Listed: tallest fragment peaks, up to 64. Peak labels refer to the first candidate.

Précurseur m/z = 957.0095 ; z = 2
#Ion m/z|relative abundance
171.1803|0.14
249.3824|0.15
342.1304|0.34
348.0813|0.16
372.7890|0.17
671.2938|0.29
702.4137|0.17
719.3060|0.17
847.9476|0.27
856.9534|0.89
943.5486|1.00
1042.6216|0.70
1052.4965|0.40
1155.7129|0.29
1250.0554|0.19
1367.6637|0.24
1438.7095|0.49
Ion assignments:
342.13  int. PED
671.29  int. PEDSEL
702.41  y6
847.95  y16-18^2
856.95  y16^2
943.55  y9
1042.62  y10
1155.71  y11
Peptide: VTPEDSELVGAIEELLAK
Posterior probability: 90%
Also possible: none
Formula: C84H141N19O31; Intensity explained: 65%; Species: Ferrimicrobium acidiphilum; Peptide ends: one end was not made by the enzyme; Stretches of unproven order: V1-T2, P3-E7, G10-I12, E13-K18

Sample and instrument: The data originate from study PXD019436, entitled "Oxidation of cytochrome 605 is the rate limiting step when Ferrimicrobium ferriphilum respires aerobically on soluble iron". Sample species: Ferrimicrobium acidiphilum DSM 19497. Sample conditions: strain: DSM 19497; material: cells. The peptides result from digestion with trypsin. The spectra come from Orbitrap Fusion, and fragmentation was by HCD.